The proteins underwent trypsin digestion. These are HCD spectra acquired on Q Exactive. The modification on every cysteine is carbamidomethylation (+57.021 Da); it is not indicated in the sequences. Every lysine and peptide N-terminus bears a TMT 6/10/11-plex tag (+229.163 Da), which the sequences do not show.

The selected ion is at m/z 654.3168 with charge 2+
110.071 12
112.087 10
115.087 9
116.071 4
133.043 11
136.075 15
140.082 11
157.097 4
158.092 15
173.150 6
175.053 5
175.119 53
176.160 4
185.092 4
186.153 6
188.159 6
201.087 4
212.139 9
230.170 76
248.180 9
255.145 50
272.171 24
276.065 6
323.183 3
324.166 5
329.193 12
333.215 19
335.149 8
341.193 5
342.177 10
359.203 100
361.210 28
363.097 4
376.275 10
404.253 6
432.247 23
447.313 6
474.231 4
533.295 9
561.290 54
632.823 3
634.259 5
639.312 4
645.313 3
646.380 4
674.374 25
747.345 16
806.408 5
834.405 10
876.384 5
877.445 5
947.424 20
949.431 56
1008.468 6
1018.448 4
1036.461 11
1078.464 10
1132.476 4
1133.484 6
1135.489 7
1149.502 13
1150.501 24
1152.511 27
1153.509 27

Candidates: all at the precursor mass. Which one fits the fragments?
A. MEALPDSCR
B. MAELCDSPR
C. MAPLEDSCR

Option B.

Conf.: near certain, 99%
Annotation:
175.119: y1 +R
272.171: y2 +P
359.203: y3 +S
474.231: y4 +D
634.259: y5 +C
747.345: y6 +L
876.384: y7 +E
947.424: y8 +A
361.210: b1 +M
432.247: b2 +A
561.290: b3 +E
674.374: b4 +L
834.405: b5 +C
949.431: b6 +D
1036.461: b7 +S
158.092: y1-NH3
255.145: y2-NH3
341.193: y3-H2O
342.177: y3-NH3
1018.448: b7-H2O
333.215: a1
404.253: a2
533.295: a3
646.380: a4
806.408: a5
1008.468: a7
645.313: precursor-H2O^2
157.097: internal SP-CO
185.092: internal SP
201.087: internal AE
276.065: internal CD
363.097: internal CDS
112.087: imm(R-NH3)
133.043: imm(C(cam))
230.170: tag ion